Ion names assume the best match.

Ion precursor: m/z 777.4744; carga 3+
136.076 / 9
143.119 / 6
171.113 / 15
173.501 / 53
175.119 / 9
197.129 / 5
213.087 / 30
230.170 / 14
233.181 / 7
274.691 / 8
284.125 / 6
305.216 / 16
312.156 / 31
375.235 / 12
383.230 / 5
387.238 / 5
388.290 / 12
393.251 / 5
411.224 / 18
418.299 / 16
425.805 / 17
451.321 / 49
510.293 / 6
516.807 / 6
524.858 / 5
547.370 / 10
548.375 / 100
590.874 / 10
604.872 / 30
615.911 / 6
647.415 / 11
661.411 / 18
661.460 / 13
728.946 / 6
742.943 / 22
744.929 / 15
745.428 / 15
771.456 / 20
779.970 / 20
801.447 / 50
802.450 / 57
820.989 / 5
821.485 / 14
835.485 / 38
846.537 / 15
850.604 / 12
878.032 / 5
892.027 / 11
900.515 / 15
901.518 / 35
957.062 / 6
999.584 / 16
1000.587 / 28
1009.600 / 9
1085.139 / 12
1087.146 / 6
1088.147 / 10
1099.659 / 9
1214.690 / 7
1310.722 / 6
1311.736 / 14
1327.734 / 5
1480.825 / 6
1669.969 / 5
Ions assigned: 451.321 is y1; 548.375 is y2; 274.691 is y2^2; 661.460 is y3; 846.537 is y5; 1009.600 is y6; 1480.825 is y10; 957.062 is y11^2; 418.299 is b1; 850.604 is b2; 425.805 is b2^2; 524.858 is b4^2; 604.872 is b5^2; 661.411 is b6^2; 742.943 is b7^2; 771.456 is b8^2; 1669.969 is b9; 835.485 is b9^2; 892.027 is b10^2; 136.076 is Y immonium; 305.216 is intact tag
What it could be:
1) [TMTpro]-LK[TMTpro]PTC[Carbamidomethyl]LYGQLPK[TMTpro], 0.99
Mods: a TMTpro tag on the N-terminus, a TMTpro tag on K2, carbamidomethylation on C5 and a TMTpro tag on K12; Molecular formula: C89[13C]21H183N19[15N]6O26S; Calculated monoisotopic mass: 2329.4013 Da; Cleavages seen: 10 of 11; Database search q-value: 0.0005; Precursor neutral mass: 2329.401 Da

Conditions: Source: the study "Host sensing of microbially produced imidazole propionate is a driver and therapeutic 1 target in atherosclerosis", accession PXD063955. The sample under study is from Mus musculus. Cleavage enzyme: trypsin. Precursors were fragmented using HCD; instrument: Orbitrap Fusion.